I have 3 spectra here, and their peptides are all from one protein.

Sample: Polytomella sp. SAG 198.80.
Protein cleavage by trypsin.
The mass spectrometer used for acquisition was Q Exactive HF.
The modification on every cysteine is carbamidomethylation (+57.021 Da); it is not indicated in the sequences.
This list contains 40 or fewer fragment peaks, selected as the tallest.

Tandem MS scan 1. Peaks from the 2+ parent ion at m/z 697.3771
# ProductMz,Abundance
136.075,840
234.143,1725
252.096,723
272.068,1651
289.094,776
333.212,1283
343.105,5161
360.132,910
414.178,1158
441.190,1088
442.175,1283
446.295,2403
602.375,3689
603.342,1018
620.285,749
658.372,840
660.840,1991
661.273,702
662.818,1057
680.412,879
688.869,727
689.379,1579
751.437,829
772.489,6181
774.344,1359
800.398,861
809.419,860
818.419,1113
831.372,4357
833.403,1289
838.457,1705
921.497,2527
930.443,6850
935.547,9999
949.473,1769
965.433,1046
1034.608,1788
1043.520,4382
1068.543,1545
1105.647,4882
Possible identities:
* QCAVYGLGVLVSK [secure, 99%]
Fragment annotation: {"234.143": "y2", "333.212": "y3", "446.295": "y4", "772.489": "y8", "935.547": "y9", "1034.608": "y10", "1105.647": "y11", "289.094": "b2", "360.132": "b3", "272.068": "b2-NH3", "343.105": "b3-NH3", "441.190": "b4-H2O", "442.175": "b4-NH3", "661.273": "b6-H2O", "831.372": "b8-H2O", "930.443": "b9-H2O", "1043.520": "b10-H2O", "136.075": "imm. Y"}

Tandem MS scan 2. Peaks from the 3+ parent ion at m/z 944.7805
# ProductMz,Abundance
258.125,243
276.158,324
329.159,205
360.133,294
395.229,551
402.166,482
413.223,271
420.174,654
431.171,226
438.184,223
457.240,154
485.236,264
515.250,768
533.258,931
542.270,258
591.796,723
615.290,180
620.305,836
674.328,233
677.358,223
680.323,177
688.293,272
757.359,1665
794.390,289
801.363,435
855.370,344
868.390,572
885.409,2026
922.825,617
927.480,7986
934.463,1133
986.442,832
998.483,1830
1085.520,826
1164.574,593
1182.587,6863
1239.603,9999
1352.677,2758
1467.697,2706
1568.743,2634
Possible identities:
* WAACQALGQMFTDLGPSLQSQEHTR [secure, 99%]
Fragment annotation: {"413.223": "y3", "542.270": "y4", "757.359": "y6", "885.409": "y7", "998.483": "y8", "1085.520": "y9", "1182.587": "y10", "591.796": "y10 2+", "1239.603": "y11", "620.305": "y11 2+", "1352.677": "y12", "1467.697": "y13", "1568.743": "y14", "258.125": "b2", "329.159": "b3", "688.293": "b6", "801.363": "b7", "986.442": "b9", "868.390": "y7-NH3", "1164.574": "y10-H2O", "360.133": "internal ACQ", "431.171": "internal AACQ", "457.240": "internal LQSQ"}

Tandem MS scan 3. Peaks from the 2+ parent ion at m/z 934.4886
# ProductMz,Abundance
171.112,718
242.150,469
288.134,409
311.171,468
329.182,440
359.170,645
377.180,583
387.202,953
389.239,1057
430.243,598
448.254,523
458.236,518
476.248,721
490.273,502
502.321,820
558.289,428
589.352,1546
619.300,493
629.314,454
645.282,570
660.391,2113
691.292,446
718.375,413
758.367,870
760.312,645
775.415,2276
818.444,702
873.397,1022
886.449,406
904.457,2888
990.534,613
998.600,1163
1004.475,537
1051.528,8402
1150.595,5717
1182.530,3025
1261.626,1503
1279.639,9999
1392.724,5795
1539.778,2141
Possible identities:
* VAASFIEVFEDASLLEK [secure, 99%]
Fragment annotation: {"389.239": "y3", "502.321": "y4", "589.352": "y5", "660.391": "y6", "775.415": "y7", "904.457": "y8", "1051.528": "y9", "1150.595": "y10", "1392.724": "y12", "1539.778": "y13", "171.112": "b2", "242.150": "b3", "329.182": "b4", "476.248": "b5", "718.375": "b7", "886.449": "y8-H2O", "311.171": "b4-H2O", "458.236": "b5-H2O", "448.254": "a5", "377.180": "internal AASF"}

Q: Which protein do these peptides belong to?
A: TOG domain-containing protein (PPAR00522_LOCUS16125, A0A7S0VCH6, Polytomella parva).

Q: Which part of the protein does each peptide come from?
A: VAASFIEVFEDASLLEK (202-218), WAACQALGQMFTDLGPSLQSQEHTR (434-458), QCAVYGLGVLVSK (950-962).

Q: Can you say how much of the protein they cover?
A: 5% of the sequence (55 out of 1150 residues).